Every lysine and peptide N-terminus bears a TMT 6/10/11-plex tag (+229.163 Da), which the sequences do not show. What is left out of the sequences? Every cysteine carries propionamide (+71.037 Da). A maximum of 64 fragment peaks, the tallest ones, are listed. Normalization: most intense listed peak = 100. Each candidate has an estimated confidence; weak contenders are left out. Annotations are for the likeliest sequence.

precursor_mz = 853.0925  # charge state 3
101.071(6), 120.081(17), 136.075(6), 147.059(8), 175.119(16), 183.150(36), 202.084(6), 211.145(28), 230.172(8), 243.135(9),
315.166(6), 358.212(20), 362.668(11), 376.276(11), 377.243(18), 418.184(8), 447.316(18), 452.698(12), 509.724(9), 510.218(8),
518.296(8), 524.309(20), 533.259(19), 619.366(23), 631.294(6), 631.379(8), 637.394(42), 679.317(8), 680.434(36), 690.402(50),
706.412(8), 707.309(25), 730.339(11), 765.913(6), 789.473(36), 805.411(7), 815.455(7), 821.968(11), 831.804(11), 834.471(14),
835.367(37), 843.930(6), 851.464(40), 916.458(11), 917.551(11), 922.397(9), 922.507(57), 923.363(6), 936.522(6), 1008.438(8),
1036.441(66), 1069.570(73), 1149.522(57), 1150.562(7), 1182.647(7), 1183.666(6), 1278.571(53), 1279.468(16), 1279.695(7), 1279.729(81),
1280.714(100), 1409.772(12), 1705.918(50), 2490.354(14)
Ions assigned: [(175.12, "y1 +R"), (518.30, "y4 +ETL"), (631.38, "y5 +I"), (851.46, "y7 +GY"), (922.51, "y8 +A"), (1069.57, "y9 +F"), (1182.65, "y10 +L"), (1279.70, "y11 +P"), (533.26, "b2 +EC"), (707.31, "b3 +C"), (835.37, "b4 +Q"), (922.40, "b5 +S"), (1036.44, "b6 +N"), (1149.52, "b7 +L"), (1278.57, "b8 +E"), (679.32, "a3"), (315.17, "internal SNL"), (358.21, "internal PLF"), (101.07, "imm Q"), (120.08, "imm F"), (136.08, "imm Y"), (230.17, "tag ion")]
Proposed peptide: ECCQSNLEPLFAGYIETLR, 0.99
Bonds covered: 14 of 18; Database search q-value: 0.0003; Precursor neutral mass: 2556.256 Da

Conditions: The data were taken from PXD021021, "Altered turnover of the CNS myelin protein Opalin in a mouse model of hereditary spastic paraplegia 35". Sampled organism(s): Mus musculus. Sample details: material: brain myelin; mixed conditions: wild type and FA2H knockout at 6, 13 and 17 months. The proteins were cleaved with trypsin. Acquired on LTQ Orbitrap Velos. Peaks come from MaxQuant's processed lists, in which most multiply charged fragments are given as 1+.